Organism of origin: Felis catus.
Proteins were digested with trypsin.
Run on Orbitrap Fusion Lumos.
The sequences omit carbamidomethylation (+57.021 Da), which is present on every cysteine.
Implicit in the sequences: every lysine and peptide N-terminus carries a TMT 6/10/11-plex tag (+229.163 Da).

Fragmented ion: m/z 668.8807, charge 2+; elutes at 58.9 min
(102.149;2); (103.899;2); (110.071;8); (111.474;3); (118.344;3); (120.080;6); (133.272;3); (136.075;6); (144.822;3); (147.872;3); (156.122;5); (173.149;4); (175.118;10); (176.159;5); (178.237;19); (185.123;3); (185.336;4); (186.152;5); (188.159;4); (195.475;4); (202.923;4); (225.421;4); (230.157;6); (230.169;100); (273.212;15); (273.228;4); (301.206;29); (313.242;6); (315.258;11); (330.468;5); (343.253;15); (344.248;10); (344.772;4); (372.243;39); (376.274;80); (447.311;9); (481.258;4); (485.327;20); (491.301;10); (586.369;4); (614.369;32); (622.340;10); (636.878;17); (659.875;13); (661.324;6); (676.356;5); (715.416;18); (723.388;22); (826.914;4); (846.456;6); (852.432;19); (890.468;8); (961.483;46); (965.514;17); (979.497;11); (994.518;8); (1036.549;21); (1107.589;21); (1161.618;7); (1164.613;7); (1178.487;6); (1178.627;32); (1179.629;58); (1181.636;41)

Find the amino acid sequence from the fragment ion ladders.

The precursor, m/z 668.8807 with charge state 2+, has neutral mass 1335.747 Da.

y ions in order from the C-terminus, measured from water plus a proton (19.018):
y1 376.274: +357.256 = K(+229.16)
y2 491.301: +115.027 = D
y3 622.340: +131.039 = M
y4 723.388: +101.048 = T
y5 852.432: +129.044 = E
y6 965.514: +113.082 = L/I
y7 1036.549: +71.035 = A
Delta mass, final y ion to intact peptide (MH+): 300.21 = A with the terminal +229.16

b series, read from the N-terminus, beginning at a proton (1.007):
b1 301.206: +300.199 = A with the terminal +229.16
b2 372.243: +71.037 = A
b3 485.327: +113.084 = L/I
b4 614.369: +129.042 = E
b5 715.416: +101.047 = T
b6 846.456: +131.040 = M
b7 961.483: +115.027 = D
The whole peptide (MH+ - H2O) lies 357.26 above the last b ion, matching K(+229.16)

AALETMDK is the matched peptide, and its calculated mass is 1335.747 Da. Note that the steps do not separate L from I.

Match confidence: confident, 99%
Fragment annotation: whole tag 230.17 | y1 376.27 | b7 961.48 | b2 372.24 | b4 614.37 | b1 301.21 | y4 723.39 | y7 1036.55 | b3 485.33 | y5 852.43 | b5 715.42 | y6 965.51 | a1 273.21 | parent-H2O^2 659.88 | y3 622.34 | y2 491.30 | a2 344.25 | b6 846.46